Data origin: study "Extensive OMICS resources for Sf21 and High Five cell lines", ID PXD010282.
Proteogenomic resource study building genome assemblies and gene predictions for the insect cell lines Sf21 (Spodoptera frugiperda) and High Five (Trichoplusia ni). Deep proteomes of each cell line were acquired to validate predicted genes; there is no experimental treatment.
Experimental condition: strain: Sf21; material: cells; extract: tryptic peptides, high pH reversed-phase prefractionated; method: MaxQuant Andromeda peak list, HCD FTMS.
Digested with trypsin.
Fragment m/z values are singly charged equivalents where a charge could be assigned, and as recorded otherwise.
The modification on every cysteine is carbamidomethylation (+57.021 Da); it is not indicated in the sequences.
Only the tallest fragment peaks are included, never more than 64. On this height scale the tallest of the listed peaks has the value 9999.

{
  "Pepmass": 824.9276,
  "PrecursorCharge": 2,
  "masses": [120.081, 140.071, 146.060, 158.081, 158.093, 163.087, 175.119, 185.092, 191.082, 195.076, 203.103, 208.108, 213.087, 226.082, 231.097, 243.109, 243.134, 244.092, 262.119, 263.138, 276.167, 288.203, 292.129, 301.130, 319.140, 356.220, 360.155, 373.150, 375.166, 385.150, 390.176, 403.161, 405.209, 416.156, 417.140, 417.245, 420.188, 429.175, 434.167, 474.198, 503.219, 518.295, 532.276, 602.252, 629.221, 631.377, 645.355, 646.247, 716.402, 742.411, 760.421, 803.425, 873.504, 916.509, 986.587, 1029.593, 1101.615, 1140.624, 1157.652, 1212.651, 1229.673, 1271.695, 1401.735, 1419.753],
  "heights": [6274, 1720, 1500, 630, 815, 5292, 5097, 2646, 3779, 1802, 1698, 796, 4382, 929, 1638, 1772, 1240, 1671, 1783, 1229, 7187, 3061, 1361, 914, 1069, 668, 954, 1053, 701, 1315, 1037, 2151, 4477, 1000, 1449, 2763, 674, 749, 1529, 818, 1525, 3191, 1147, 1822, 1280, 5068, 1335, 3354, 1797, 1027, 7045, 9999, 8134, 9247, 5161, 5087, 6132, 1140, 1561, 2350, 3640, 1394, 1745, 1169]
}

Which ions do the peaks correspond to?
175.12: y1; 288.20: y2; 417.25: y3; 532.28: y4; 645.36: y5; 803.43: y7; 916.51: y8; 1029.59: y9; 1157.65: y10; 1271.70: y11; 231.10: b2; 158.09: y1-17; 1140.62: y10-17; 1401.74: y12-17; 213.09: b2-18; 360.16: b3-18; 474.20: b4-18; 602.25: b5-18; 203.10: a2; 243.11: int NQ; 243.13: int EI; 262.12: int FN; 390.18: int FNQ; 120.08: immonium F

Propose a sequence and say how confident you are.
ETFNQLISALDEIR (secure)